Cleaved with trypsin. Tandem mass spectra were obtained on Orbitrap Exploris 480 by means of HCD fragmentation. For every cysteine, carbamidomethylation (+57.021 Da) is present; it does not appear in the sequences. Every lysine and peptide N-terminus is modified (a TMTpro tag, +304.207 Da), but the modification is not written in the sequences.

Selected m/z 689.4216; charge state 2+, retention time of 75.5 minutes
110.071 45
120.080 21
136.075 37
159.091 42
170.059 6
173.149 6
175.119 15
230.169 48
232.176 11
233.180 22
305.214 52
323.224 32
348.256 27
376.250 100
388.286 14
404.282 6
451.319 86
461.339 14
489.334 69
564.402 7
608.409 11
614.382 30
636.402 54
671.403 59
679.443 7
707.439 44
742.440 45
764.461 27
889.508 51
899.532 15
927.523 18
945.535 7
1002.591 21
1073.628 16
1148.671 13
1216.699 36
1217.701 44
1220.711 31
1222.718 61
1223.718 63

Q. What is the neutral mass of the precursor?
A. 1376.829 Da, found by subtracting 1.00728 from the m/z and multiplying the difference by 2.

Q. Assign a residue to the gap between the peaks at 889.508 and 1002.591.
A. Here the gap is 113.083, a match for leucine or isoleucine (L/I) with its residue mass of 113.084.

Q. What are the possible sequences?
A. AIFAGYK, confident

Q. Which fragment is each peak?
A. 120.080 immonium F, 136.075 immonium Y, 305.214 cleaved tag, 348.256 a1, 376.250 b1, 451.319 y1, 461.339 a2, 489.334 b2, 608.409 a3, 614.382 y2, 636.402 b3, 671.403 y3, 679.443 a4, 707.439 b4, 742.440 y4, 764.461 b5, 889.508 y5, 899.532 a6, 927.523 b6, 1002.591 y6

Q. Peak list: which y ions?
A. y1, y2, y3, y4, y5 and y6.

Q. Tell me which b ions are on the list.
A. b1, b2, b3, b4, b5 and b6.

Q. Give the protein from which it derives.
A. Large ribosomal subunit protein eL33 (RPL35A, P18077), residues 9 to 15.